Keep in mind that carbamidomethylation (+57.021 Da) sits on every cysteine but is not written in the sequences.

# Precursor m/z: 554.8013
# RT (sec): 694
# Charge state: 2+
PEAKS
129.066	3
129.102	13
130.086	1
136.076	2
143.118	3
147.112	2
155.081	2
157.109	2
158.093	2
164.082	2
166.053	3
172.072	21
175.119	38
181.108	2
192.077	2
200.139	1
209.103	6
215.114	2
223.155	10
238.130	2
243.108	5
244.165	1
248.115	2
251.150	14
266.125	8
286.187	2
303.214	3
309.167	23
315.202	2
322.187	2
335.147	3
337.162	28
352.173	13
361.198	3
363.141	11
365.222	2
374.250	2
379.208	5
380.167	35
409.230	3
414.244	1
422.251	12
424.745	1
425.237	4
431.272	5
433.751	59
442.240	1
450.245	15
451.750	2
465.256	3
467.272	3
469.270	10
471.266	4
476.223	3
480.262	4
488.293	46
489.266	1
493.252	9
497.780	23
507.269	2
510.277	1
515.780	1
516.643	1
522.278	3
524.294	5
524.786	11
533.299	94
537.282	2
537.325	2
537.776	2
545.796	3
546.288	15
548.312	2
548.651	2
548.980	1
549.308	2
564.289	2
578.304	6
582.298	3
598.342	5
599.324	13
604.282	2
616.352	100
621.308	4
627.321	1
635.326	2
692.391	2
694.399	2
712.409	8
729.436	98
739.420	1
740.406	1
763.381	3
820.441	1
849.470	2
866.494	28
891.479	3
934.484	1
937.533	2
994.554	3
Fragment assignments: 175.119 y1, 303.214 y2, 374.250 y3, 431.272 y4, 488.293 y5, 616.352 y6, 729.436 y7, 365.222 y7²⁺, 866.494 y8, 433.751 y8²⁺, 937.533 y9, 469.270 y9²⁺, 994.554 y10, 497.780 y10²⁺, 172.072 b2, 243.108 b3, 380.167 b4, 493.252 b5, 621.308 b6, 934.484 b10, 157.109 y1-H2O, 158.093 y1-NH3, 286.187 y2-NH3, 414.244 y4-NH3, 471.266 y5-NH3, 599.324 y6-NH3, 712.409 y7-NH3, 849.470 y8-NH3, 425.237 y8-NH3²⁺, 489.266 y10-NH3²⁺, 604.282 b6-NH3, 215.114 a3, 352.173 a4, 465.256 a5, 545.796 parent-H2O²⁺, 546.288 parent-NH3²⁺, 129.066 internal-GA, 181.108 internal-AH-CO, 200.139 internal-AK, 209.103 internal-AH, 223.155 internal-HL-CO, 251.150 internal-HL, 266.125 internal-GAH, 322.187 internal-AHL, 379.208 internal-HLQ, 450.245 internal-AHLQ
Likeliest peptide: [Carbamyl]-AGAHLQGGAKR 99%
PTMs: carbamylation on the N-terminus; Molecular formula: C45H77N19O14; Monoisotopic mass: 1107.5897 Da; Precursor mass error: -1.5 ppm; Intensity explained: 68%; Bonds covered: 10 of 10; Source protein: Glyceraldehyde-3-phosphate dehydrogenase (GAPDH, P04406); Location: 108-118; Taxon: Homo sapiens; Residues whose order the peaks leave open: none

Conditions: The sample was obtained from Homo sapiens. The proteins had been digested by trypsin. Note that fragmentation was by HCD.